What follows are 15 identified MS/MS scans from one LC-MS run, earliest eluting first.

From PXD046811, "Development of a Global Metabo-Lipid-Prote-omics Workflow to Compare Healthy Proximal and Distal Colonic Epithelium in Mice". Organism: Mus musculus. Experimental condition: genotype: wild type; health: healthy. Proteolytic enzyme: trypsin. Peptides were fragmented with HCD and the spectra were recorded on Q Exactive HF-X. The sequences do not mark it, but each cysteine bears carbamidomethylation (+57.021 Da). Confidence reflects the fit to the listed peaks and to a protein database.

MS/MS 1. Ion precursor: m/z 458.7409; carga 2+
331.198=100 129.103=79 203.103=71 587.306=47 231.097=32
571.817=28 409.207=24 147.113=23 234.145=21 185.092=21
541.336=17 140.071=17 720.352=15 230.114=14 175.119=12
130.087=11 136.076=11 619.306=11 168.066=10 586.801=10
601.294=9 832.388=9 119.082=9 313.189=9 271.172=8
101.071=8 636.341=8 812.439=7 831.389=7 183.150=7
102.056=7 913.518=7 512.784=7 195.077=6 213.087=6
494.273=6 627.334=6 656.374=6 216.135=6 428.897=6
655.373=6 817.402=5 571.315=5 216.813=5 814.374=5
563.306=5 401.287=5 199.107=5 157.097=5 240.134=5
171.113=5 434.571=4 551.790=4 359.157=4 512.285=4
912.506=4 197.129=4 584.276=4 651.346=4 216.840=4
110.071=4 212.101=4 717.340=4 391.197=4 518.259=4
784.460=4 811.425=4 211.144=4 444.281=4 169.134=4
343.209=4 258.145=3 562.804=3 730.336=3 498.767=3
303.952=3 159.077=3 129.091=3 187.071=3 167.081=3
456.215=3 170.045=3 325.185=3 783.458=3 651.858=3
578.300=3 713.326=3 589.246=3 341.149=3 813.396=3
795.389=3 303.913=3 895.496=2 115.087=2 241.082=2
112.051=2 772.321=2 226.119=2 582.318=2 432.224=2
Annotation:
- 102.056: imm. E
- 169.134: a2
- 175.119: y1
- 197.129: b2
- 409.207: y7^2+
- 518.259: y4
- 601.294: y5-H2O
- 619.306: y5
- 627.334: b6
- 720.352: y6
- 817.402: y7
Top candidate: VPTTVEDR
Posterior probability: 90%
Intensity explained: 11%
Bond coverage: 6 of 7
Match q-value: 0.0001
Measured neutral mass: 915.467 Da
Residues the ladder does not order: V5-E6

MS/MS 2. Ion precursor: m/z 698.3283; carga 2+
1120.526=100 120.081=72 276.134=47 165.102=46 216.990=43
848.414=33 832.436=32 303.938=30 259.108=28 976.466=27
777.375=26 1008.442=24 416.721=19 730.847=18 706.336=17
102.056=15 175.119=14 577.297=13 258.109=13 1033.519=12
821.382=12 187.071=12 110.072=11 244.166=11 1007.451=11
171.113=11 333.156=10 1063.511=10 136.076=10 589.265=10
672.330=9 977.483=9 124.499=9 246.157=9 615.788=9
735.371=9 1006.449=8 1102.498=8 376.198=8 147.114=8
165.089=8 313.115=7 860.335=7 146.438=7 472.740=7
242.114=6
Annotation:
- 102.056: imm. E
- 120.081: imm. F
- 175.119: y1
- 246.157: y2
- 259.108: b2-NH3
- 276.134: b2
- 333.156: b3
- 577.297: y5
- 615.788: y13-H2O^2+
- 706.336: y6
- 777.375: y7
- 848.414: y8
- 976.466: y10
- 1063.511: y11
- 1120.526: y12
Top candidate: FQGSGAAAETTEAR
Posterior probability: 99%
Intensity explained: 50%
Bond coverage: 9 of 13
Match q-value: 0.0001
Measured neutral mass: 1394.642 Da
Residues the ladder does not order: F1-Q2, G5-A6, T10-E12

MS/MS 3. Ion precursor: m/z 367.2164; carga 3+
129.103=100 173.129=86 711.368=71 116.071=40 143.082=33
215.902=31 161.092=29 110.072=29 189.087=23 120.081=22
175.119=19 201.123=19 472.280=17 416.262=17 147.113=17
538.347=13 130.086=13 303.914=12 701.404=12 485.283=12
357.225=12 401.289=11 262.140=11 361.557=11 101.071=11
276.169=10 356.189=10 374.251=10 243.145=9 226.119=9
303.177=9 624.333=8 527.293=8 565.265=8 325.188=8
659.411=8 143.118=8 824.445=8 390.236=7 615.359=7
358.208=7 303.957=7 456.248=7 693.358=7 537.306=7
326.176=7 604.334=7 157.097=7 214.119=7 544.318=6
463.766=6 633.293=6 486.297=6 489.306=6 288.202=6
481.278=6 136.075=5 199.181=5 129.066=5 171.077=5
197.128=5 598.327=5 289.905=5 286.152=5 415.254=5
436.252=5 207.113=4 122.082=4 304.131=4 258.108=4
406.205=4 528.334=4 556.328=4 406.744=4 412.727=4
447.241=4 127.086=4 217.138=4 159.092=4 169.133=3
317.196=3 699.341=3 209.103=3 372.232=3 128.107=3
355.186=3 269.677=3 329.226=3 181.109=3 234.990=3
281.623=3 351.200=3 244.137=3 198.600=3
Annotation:
- 101.071: imm. Q
- 175.119: y1
- 243.145: b4^2+
- 244.137: b2
- 286.152: y2-NH3
- 303.177: y2
- 329.226: a3
- 357.225: b3
- 390.236: b7-H2O^2+
- 416.262: y3
- 485.283: b4
- 527.293: y4-NH3
- 544.318: y4
- 556.328: b5
- 598.327: y5-NH3
- 615.359: y5
Top candidate: RSLQAQLQR
Posterior probability: 90%
Intensity explained: 13%
Bond coverage: 7 of 8
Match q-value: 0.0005
Measured neutral mass: 1098.627 Da
Residues the ladder does not order: R1-S2

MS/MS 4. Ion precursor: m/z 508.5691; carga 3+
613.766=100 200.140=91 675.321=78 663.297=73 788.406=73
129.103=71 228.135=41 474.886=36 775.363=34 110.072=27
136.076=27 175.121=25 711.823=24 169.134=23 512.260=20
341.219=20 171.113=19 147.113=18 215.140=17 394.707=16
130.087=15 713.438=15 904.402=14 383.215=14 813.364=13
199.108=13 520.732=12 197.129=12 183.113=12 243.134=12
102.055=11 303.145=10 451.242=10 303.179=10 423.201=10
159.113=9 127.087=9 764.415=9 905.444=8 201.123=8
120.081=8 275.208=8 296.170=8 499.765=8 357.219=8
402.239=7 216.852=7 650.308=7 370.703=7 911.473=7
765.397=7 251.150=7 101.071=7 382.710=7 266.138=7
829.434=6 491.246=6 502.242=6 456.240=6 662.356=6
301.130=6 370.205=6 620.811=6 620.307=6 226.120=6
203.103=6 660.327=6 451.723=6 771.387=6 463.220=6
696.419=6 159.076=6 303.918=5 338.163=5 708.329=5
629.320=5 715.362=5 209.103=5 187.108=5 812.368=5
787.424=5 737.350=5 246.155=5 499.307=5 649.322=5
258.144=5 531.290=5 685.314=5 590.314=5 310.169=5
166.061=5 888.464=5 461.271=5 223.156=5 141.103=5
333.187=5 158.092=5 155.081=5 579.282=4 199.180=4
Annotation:
- 102.055: imm. E
- 120.081: imm. F
- 158.092: y1-NH3
- 171.113: a2
- 175.121: y1
- 199.108: b2
- 333.187: y3
- 451.723: b8^2+
- 463.220: y7^2+
- 474.886: y12^3+
- 520.732: y8^2+
- 613.766: y10^2+
- 663.297: y11^2+
- 711.823: y12^2+
- 737.350: b7-H2O
Top candidate: TPVGEDRFCEASR
Posterior probability: 99%
Intensity explained: 25%
Bond coverage: 8 of 12
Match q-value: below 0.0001
Measured neutral mass: 1522.685 Da
Residues the ladder does not order: G4-E5, R7-F8, C9-E10, A11-S12

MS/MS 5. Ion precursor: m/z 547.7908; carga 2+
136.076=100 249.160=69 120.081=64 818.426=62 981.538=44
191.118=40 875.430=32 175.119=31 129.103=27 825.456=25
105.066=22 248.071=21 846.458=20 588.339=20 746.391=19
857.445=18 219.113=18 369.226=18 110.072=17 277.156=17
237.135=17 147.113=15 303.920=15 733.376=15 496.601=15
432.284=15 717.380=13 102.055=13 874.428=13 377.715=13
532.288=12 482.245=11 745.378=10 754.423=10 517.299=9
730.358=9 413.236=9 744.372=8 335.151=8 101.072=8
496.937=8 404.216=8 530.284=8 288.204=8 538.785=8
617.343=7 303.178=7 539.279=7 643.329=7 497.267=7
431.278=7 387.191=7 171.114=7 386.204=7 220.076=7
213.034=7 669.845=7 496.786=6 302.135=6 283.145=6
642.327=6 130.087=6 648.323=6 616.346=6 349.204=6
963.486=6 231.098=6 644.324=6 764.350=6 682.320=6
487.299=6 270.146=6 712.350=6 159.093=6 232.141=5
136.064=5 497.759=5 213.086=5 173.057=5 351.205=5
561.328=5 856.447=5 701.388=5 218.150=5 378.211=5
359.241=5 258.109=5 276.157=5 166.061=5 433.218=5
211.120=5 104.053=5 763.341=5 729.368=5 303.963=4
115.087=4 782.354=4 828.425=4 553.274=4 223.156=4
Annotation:
- 101.072: imm. Q
- 102.055: imm. E
- 129.103: y1-H2O
- 130.087: y1-NH3
- 136.076: imm. Y
- 147.113: y1
- 249.160: a2
- 276.157: y2
- 277.156: b2
- 302.135: TEA internal
- 386.204: y3-H2O
- 387.191: y3-NH3
- 404.216: y3
- 482.245: y8-H2O^2+
- 517.299: y4
- 538.785: prec-H2O^2+
- 539.279: prec-NH3^2+
- 588.339: y5
- 717.380: y6
- 818.426: y7
- 963.486: y8-H2O
Top candidate: LYTEALQEK
Posterior probability: 99%
Intensity explained: 33%
Bond coverage: 7 of 8
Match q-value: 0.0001
Measured neutral mass: 1093.567 Da
Residues the ladder does not order: L1-Y2

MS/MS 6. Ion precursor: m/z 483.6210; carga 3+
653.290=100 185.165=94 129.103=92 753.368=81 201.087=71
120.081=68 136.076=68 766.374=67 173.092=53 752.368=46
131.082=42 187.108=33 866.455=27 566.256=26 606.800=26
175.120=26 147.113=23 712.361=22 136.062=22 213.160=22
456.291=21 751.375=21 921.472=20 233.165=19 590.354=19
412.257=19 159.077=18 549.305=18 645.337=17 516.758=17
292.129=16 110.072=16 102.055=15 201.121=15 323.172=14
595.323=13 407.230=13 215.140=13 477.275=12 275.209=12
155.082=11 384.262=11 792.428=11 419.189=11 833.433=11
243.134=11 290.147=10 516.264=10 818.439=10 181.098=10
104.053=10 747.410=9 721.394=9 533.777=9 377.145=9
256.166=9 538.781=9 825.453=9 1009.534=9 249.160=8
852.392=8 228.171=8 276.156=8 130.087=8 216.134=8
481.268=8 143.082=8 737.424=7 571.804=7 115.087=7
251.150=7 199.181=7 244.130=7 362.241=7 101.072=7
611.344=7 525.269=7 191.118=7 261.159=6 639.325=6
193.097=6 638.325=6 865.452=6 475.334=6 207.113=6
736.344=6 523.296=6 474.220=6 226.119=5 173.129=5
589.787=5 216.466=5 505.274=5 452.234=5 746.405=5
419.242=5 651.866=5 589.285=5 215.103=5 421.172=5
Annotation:
- 101.072: imm. Q
- 120.081: imm. F
- 129.103: y1-H2O
- 130.087: y1-NH3
- 147.113: y1
- 187.108: y3-NH3^2+
- 228.171: b2
- 275.209: y2
- 477.275: y4
- 505.274: y9^2+
- 590.354: y5
- 611.344: y11^2+
- 651.866: b12^2+
- 737.424: y6
- 1009.534: y9
Top candidate: VKVISGQFLSDKK
Posterior probability: 90%
Intensity explained: 18%
Bond coverage: 7 of 12
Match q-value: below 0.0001
Measured neutral mass: 1447.841 Da
Residues the ladder does not order: V1-K2, V3-I4, S5-Q7, S10-D11
Looks chimeric with: AEISFEDR [z=2] - y1 175.120, b2 201.087, y2 290.147, y3 419.189, y4 566.256, y5 653.290, y6 766.374

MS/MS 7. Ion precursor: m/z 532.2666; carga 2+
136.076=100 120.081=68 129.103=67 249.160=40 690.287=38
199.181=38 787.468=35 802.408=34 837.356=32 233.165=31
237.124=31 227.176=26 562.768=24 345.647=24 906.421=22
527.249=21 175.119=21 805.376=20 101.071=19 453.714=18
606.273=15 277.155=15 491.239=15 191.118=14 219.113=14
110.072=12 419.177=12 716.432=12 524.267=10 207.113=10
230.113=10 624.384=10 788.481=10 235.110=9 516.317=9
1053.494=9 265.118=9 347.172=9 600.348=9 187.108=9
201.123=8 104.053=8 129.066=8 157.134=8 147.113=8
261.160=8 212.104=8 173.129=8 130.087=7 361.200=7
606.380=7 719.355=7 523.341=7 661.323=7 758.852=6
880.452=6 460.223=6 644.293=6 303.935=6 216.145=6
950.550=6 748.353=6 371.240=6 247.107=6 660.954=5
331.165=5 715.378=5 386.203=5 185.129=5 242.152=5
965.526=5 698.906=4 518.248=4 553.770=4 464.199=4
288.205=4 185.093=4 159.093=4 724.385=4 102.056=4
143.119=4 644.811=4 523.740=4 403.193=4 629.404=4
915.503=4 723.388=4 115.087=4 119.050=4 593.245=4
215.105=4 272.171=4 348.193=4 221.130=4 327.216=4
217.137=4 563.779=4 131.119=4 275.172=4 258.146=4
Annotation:
- 102.056: imm. E
- 120.081: imm. F
- 175.119: y1
- 199.181: a2
- 227.176: b2
- 345.647: y5^2+
- 419.177: y6^2+
- 464.199: y3
- 690.287: y5
- 837.356: y6
Top candidate: LIFPECER
Posterior probability: 95%
Intensity explained: 21%
Bond coverage: 4 of 7
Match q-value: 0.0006
Measured neutral mass: 1062.519 Da
Residues the ladder does not order: P4-E5, C6-E7
Looks chimeric with: FLSDTNPLR [z=2] - b2 261.160, y2 288.205, b3 348.193, y5 600.348, y6 715.378, y7 802.408

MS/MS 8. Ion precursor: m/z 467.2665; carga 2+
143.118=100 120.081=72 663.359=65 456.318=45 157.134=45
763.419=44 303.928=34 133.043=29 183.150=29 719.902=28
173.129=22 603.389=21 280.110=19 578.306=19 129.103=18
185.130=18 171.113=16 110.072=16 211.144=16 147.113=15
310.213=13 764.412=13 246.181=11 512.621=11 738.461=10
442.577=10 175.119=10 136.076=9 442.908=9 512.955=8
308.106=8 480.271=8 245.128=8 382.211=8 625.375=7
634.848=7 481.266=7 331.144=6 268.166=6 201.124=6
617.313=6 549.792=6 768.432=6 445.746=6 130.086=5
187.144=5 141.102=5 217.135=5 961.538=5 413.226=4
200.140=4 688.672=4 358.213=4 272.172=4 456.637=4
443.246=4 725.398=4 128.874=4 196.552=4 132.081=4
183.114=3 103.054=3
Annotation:
- 120.081: imm. F
- 129.103: y1-H2O
- 130.086: y1-NH3
- 133.043: imm. C(cam)
- 143.118: a2
- 147.113: y1
- 171.113: b2
- 246.181: y2
- 310.213: PLV internal
- 331.144: b3
- 358.213: FPL internal
- 382.211: y6^2+
- 456.318: y4
- 603.389: y5
- 763.419: y6
Top candidate: GLCFPLVK
Posterior probability: 99%
Intensity explained: 43%
Bond coverage: 5 of 7
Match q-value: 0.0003
Measured neutral mass: 932.518 Da
Residues the ladder does not order: G1-L2, P5-L6

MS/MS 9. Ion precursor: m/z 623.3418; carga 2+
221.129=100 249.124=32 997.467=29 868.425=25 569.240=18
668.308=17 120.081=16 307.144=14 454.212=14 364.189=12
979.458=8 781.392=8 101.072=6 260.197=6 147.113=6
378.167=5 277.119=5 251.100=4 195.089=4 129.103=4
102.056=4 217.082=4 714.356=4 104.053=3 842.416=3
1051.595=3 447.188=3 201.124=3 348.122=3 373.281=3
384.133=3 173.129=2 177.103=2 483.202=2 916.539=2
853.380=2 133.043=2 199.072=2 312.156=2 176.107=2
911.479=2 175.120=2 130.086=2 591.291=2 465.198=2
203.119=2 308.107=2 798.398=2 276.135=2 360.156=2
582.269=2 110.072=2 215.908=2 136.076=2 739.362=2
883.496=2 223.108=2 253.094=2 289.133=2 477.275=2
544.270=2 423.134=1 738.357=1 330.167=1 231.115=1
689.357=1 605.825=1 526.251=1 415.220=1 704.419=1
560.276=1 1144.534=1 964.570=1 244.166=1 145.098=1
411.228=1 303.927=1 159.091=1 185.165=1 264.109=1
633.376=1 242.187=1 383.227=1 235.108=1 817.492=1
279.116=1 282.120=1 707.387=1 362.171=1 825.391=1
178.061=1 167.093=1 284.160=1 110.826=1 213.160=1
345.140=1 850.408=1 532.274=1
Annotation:
- 110.072: imm. H
- 120.081: imm. F
- 167.093: a2
- 175.120: y1
- 195.089: b2
- 264.109: b3-H2O
- 282.120: b3
- 633.376: y5
- 704.419: y6
- 817.492: y7
- 964.570: y8
- 1051.595: y9
Top candidate: GHSFLAFPTLR
Posterior probability: 90%
Intensity explained: 7%
Bond coverage: 6 of 10
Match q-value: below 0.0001
Measured neutral mass: 1244.669 Da
Residues the ladder does not order: G1-H2, F7-L10
Looks chimeric with: TFESLVDFCK [z=2] - y1 147.113, b2 249.124, y2 307.144, b3 378.167, y3 454.212, b4 465.198, y4 569.240, y5 668.308, y6 781.392, y7 868.425, y8 997.467, y9 1144.534

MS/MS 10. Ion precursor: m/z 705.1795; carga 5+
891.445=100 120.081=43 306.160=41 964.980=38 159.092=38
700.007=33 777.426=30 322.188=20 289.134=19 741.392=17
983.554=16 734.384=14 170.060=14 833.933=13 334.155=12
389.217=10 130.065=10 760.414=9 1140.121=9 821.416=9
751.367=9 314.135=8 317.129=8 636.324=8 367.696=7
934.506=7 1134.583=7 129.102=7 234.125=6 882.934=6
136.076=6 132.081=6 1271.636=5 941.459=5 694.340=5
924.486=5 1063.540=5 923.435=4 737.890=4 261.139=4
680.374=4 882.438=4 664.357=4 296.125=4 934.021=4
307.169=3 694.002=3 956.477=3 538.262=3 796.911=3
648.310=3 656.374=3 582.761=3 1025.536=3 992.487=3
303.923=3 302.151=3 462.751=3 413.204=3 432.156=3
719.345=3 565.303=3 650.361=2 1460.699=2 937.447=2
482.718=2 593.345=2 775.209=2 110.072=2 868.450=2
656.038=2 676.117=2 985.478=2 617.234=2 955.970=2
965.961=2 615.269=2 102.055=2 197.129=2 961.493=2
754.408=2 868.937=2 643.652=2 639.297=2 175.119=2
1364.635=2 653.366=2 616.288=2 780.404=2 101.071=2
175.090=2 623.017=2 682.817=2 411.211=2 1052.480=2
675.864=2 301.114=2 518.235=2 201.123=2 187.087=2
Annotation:
- 101.071: imm. Q
- 102.055: imm. E
- 120.081: imm. F
- 175.119: y1
- 389.217: y7^2+
- 462.751: y8^2+
- 593.345: y5
- 623.017: b17^3+
- 656.038: b18^3+
- 656.374: b18^3+ isotope
- 680.374: y6
- 760.414: b21^3+
- 777.426: y7
- 924.486: y8
- 934.021: b17^2+
- 983.554: b18^2+
- 1025.536: y9
- 1140.121: b21^2+
Top candidate: LKDEVLKETVTQRPGATVPTDFATFPSSAFLR
Posterior probability: 90%
Intensity explained: 20%
Bond coverage: 9 of 31
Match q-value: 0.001
Measured neutral mass: 3520.861 Da
Residues the ladder does not order: L1-T17, P19-D21, F22-A23, S28-L31

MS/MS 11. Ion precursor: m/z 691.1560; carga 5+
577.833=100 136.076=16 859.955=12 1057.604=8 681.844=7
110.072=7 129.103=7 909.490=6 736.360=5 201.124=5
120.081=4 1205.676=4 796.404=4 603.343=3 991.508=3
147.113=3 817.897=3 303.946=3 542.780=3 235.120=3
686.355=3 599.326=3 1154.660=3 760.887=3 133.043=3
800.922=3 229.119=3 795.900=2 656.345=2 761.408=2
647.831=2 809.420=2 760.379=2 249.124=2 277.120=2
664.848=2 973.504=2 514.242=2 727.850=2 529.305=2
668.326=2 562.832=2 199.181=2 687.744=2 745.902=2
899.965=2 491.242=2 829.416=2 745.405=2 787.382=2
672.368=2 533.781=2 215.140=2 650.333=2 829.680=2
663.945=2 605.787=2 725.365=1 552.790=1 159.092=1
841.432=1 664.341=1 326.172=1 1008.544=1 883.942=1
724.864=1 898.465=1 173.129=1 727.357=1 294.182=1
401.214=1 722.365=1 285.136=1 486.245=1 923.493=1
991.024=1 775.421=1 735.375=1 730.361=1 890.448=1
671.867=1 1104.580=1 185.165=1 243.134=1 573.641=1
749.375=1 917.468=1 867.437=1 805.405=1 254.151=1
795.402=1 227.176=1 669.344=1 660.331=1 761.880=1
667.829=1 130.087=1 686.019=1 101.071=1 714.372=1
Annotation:
- 101.071: imm. Q
- 110.072: imm. H
- 120.081: imm. F
- 129.103: y1-H2O
- 130.087: y1-NH3
- 133.043: imm. C(cam)
- 136.076: imm. Y
- 147.113: y1
- 235.120: b2
- 486.245: b9^2+
- 491.242: b13^3+
- 514.242: TQFH internal
- 533.781: b10-H2O^2+
- 542.780: b10^2+
- 573.641: y14^3+
- 599.326: b11^2+
- 603.343: y10^2+
- 647.831: b12-NH3^2+
- 656.345: b12^2+
- 671.867: y11^2+
- 672.368: y11^2+ isotope
- 687.744: prec-NH3^5+
- 714.372: y17^3+
- 727.357: b13-H2O^2+
- 727.850: b13-NH3^2+
- 736.360: b13^2+
- 745.405: y12^2+
- 745.902: y12^2+ isotope
- 760.379: b7
- 800.922: y13-NH3^2+
- 809.420: y13^2+
- 817.897: b14^2+
- 859.955: y14^2+
- 867.437: b15^2+
- 909.490: y15^2+
- 991.024: y16^2+
- 1205.676: y10
Top candidate: HPPENGKPNILNCYVTQFHPPHIEIQMLK
Posterior probability: 99%
Intensity explained: 36%
Bond coverage: 14 of 28
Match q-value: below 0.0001
Measured neutral mass: 3450.744 Da
Residues the ladder does not order: H1-P2, P3-K7, P8-N9, P20-L28

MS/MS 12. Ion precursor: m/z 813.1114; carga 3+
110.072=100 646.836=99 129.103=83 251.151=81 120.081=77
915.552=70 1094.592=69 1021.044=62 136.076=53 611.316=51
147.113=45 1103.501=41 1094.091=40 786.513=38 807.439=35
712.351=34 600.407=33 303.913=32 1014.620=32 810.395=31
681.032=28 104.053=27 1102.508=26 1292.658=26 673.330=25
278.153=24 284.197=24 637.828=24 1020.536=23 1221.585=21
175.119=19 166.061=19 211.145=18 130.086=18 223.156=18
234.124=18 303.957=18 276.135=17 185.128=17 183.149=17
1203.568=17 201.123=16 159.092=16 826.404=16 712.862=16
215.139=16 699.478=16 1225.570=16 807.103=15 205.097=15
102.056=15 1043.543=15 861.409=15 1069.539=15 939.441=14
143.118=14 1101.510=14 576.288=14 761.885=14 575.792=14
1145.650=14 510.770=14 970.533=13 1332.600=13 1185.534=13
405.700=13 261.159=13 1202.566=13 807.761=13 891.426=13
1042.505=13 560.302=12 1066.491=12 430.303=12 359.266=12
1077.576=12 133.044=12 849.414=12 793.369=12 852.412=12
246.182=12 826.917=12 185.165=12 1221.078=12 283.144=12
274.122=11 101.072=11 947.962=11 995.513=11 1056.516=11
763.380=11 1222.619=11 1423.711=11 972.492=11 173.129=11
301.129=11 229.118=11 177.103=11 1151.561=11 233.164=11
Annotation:
- 102.056: imm. E
- 104.053: imm. M
- 110.072: imm. H
- 129.103: y1-H2O
- 130.086: y1-NH3
- 147.113: y1
- 185.128: LA internal
- 201.123: VE-CO internal
- 215.139: TI internal
- 223.156: a2
- 229.118: VE internal
- 246.182: y2
- 251.151: b2
- 274.122: AAM internal
- 284.197: ALV internal
- 359.266: y3
- 430.303: y4
- 575.792: b10^2+
- 576.288: b10^2+ isotope
- 600.407: y6
- 611.316: b11^2+
- 637.828: b12-H2O^2+
- 646.836: b12^2+
- 699.478: y7
- 712.351: b13^2+
- 761.885: b14^2+
- 786.513: y8
- 807.103: prec-H2O^3+
- 807.439: prec-NH3^3+
- 826.404: b15^2+
- 861.409: b16-NH3^2+
- 915.552: y9
- 947.962: b18^2+
- 995.513: b19-H2O^2+
- 1014.620: y10
- 1094.091: y21^2+
- 1094.592: y21^2+ isotope
- 1145.650: y11
- 1292.658: b12
- 1423.711: b13
Top candidate: LHTIVRGEDEAAMVESVGLALVK
Posterior probability: 99%
Intensity explained: 53%
Bond coverage: 14 of 22
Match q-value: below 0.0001
Measured neutral mass: 2436.312 Da
Residues the ladder does not order: L1-H2, T3-E10

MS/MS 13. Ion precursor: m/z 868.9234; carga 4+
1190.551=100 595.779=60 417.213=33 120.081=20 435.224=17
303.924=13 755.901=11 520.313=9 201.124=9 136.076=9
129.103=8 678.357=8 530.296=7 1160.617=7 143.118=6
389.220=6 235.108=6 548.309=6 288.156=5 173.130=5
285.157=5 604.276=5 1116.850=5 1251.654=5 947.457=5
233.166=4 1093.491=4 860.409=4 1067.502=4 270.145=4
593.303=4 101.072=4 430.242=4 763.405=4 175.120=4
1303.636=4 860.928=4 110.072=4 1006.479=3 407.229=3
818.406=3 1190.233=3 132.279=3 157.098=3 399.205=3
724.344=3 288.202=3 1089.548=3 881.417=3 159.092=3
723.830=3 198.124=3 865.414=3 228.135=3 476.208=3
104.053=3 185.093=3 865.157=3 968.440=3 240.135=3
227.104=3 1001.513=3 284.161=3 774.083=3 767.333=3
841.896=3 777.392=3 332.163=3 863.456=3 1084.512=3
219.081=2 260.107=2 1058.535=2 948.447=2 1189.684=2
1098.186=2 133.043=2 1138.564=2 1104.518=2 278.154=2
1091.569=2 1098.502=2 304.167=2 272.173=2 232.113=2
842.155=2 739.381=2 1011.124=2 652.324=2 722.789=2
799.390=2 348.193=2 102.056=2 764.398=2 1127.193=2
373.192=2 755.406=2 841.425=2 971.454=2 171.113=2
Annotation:
- 101.072: imm. Q
- 102.056: imm. E
- 104.053: imm. M
- 133.043: a1
- 175.120: y1
- 232.113: a2
- 260.107: b2
- 304.167: y2
- 373.192: b3
- 476.208: y4
- 604.276: y5
- 723.830: y12^2+
- 767.333: y13^2+
- 818.406: y7
- 865.414: y15^2+
- 947.457: y8
Top candidate: CVLEVISDSLSKPSPMPVSPECLETLQGDER
Posterior probability: 90%
Intensity explained: 8%
Bond coverage: 11 of 30
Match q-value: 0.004
Measured neutral mass: 3471.664 Da
Residues the ladder does not order: C1-V2, E4-M16, P17-V18, P20-L23, T25-L26, G28-D29
Looks chimeric with: SISFIPPDGEFELMR [z=2] - b2 201.124, b3 288.156, b4 435.224, b5 548.309, y7 881.417, y10 1190.551, y11 1303.636

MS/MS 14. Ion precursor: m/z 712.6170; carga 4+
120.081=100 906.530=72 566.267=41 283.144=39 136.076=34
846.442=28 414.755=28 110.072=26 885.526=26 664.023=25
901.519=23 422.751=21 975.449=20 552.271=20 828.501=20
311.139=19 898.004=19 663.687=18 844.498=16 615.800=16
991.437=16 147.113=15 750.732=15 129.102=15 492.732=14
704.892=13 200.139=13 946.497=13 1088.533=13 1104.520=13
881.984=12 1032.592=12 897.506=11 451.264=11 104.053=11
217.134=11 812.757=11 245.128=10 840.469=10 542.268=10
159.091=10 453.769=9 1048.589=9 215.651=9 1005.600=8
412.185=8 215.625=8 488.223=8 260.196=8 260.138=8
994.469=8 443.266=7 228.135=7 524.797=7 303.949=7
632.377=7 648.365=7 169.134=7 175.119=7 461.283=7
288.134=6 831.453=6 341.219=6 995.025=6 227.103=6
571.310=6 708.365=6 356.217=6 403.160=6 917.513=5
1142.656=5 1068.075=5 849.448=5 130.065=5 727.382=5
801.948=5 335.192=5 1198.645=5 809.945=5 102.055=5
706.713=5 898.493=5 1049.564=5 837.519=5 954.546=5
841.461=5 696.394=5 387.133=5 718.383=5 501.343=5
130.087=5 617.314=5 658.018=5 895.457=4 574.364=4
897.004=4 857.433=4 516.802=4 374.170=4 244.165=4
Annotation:
- 102.055: imm. E
- 104.053: imm. M
- 110.072: imm. H
- 120.081: imm. F
- 136.076: imm. Y
- 159.091: imm. W
- 175.119: y1
- 283.144: a2
- 311.139: b2
- 356.217: y6^2+
- 403.160: TWD internal
- 412.185: b3
- 443.266: y4-H2O
- 461.283: y4
- 574.364: y5
- 704.892: y12^2+
- 708.365: prec-NH3^4+
- 750.732: y19^3+
- 812.757: y20^3+
- 840.469: y7
- 846.442: y21^3+
- 881.984: y15-H2O^2+
- 895.457: y22^3+
- 1068.075: y18^2+
- 1198.645: y10
Top candidate: YFTWDPTRFPQPLNMLEHLASKR
Posterior probability: 99%
Intensity explained: 33%
Bond coverage: 12 of 22
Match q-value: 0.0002
Measured neutral mass: 2846.439 Da
Residues the ladder does not order: P6-Q11, P12-L13, N14-L16, A20-K22
Looks chimeric with: FPETGYLWHVPLTFITSK [z=3] - y1 147.113, b2 245.128, y3 335.192, b3 374.170, y6 696.394, y8 906.530, b8 994.469, y9 1005.600, y10 1142.656

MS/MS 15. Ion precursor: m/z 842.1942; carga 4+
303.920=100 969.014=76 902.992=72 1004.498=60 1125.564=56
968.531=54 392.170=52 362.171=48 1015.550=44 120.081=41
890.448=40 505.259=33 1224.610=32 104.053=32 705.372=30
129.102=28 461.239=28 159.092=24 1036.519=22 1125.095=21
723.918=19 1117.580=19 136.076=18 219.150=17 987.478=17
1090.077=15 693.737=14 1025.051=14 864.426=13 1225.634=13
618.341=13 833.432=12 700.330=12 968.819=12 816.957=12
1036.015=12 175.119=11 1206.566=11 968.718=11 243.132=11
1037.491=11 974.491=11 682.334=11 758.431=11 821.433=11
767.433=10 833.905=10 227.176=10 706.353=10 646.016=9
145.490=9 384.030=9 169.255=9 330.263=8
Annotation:
- 104.053: imm. M
- 175.119: y1
- 227.176: LI internal
- 243.132: IE internal
- 392.170: y3
- 505.259: y4
- 618.341: y5
- 646.016: b18^3+
- 705.372: y6
- 723.918: b13^2+
- 758.431: b14-H2O^2+
- 767.433: b14^2+
- 816.957: b15^2+
- 833.432: y7
- 890.448: y8
- 902.992: b17^2+
- 968.531: b18^2+
- 987.478: y9-NH3
- 1004.498: y9
- 1025.051: b19^2+
- 1117.580: y10
- 1125.095: b21^2+
Top candidate: IKEGSVIDHIQLISVGDMIEAINGQSLLGCR
Posterior probability: 98%
Intensity explained: 43%
Bond coverage: 15 of 30
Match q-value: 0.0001
Measured neutral mass: 3364.748 Da
Residues the ladder does not order: I1-I13, G16-D17, E20-A21, G29-C30